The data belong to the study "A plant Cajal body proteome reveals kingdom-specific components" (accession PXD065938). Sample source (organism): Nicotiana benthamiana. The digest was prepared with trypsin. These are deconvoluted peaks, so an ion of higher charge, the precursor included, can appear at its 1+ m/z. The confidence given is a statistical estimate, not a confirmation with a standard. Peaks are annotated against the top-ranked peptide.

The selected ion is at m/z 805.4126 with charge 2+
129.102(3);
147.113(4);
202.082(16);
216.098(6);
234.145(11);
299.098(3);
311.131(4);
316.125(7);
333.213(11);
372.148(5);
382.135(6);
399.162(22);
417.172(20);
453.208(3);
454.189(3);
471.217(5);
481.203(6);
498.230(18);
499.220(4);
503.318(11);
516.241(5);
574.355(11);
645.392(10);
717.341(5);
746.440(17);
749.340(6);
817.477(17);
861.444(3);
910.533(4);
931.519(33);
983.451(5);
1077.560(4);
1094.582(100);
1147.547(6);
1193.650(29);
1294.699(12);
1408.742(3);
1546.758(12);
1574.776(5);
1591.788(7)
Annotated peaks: 129.10 y1-18; 147.11 y1; 202.08 b2; 216.10 int(NT); 234.15 y2; 299.10 b3-17; 316.13 b3; 333.21 y3; 399.16 b4-18; 417.17 b4; 498.23 b5-18; 503.32 y5; 516.24 b5; 574.36 y6; 645.39 y7; 746.44 y8; 817.48 y9; 931.52 y10; 1077.56 y11-17; 1094.58 y11; 1193.65 y12; 1294.70 y13; 1408.74 y14
Best hit: SNNTVYNATAAGIVSK, almost certain
Chemical formula: C68H112N20O25
Monoisotopic mass: 1608.8107 Da
Precursor error: -0.1 ppm
Bonds covered: 13 of 15
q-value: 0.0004
From protein: Cytochrome f (petA, Q3C1I8)
Order not fixed by the main ion series: S1-N2, G12-I13